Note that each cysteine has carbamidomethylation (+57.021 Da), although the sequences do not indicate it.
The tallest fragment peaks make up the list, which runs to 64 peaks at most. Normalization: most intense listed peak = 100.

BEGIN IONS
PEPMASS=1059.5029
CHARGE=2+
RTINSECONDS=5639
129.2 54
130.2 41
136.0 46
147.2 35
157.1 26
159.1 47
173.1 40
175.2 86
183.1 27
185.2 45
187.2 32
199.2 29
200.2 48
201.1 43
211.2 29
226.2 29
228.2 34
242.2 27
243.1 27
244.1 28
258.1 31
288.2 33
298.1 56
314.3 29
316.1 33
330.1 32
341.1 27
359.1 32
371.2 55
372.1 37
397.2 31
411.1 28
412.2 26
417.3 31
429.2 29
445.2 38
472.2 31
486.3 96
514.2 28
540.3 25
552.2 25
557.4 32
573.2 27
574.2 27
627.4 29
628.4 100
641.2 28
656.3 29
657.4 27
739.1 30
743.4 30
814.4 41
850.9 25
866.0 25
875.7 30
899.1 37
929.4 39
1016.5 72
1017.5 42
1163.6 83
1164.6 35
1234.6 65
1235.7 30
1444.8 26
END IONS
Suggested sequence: DSLENDPLAFSDADAAPLTR
ID confidence: very high
Mods: none
Bond coverage: 13 of 19
Measured neutral mass: 2116.991 Da
Order not shown by the fragments: D1-L3, N5-D6, P7-L8, P17-T19
What each peak is: y1-H2O 157.1, y1 175.2, b2-H2O 185.2, a3 288.2, b3-H2O 298.1, b3 316.1, b4 445.2, y4 486.3, y5-NH3 540.3, y5 557.4, y11-H2O²⁺ 573.2, y6 628.4, b6-H2O 656.3, y7 743.4, y8 814.4, y9 929.4, y10 1016.5, y10 13C 1017.5, y11 1163.6, y11 13C 1164.6, y12 1234.6, y12 13C 1235.7, y14 1444.8

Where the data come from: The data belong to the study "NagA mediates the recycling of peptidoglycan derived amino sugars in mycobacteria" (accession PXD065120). Taxonomy: Mycolicibacterium smegmatis. Sample details: material: whole cells; medium: Middlebrook 7H9; time: mid-exponential phase (OD600 0.8); genotype: nagA deletion mutant. The peptides result from digestion with trypsin. The instrument was Orbitrap Fusion. MS2 resolution: low (0.5 m/z tolerance).